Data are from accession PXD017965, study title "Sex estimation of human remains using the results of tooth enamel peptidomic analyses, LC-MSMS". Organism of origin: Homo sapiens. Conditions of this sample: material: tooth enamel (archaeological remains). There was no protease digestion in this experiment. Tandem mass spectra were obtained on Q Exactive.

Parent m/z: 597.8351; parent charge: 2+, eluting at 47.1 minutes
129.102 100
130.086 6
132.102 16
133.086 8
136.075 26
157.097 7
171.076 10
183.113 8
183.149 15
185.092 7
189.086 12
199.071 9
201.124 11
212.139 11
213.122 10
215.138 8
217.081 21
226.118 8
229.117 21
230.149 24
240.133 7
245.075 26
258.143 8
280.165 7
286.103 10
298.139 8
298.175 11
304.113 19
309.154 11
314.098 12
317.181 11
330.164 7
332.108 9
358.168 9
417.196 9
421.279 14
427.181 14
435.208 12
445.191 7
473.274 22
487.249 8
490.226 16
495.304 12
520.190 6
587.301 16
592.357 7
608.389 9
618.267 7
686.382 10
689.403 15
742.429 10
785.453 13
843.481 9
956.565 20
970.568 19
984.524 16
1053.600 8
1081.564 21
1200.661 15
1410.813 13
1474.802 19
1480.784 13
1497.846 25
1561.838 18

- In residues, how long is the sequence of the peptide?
  Its length is 11 residues.

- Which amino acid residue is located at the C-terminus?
  Glycine (G).

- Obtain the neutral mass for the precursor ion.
  1193.656 Da, where the mass equals 2 times (m/z − 1.00728).

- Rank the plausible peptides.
    IPQRLPPPGYG	confident

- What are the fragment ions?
  136.075 is Y immonium; 183.149 is a2; 490.226 is y5; 495.304 is b4; 608.389 is b5; 785.453 is b7-NH3; 956.565 is b9; 984.524 is y9; 1081.564 is y10

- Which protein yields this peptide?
  Enamelin (ENAM, Q9NRM1), residues 176 to 186.

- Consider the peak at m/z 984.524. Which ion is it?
  Peak at m/z 984.524, assigned y9: the last 9 residues (QRLPPPGYG), charge 1+.

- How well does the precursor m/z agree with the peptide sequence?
  Theoretical m/z 597.8351; mass error 0.0 ppm.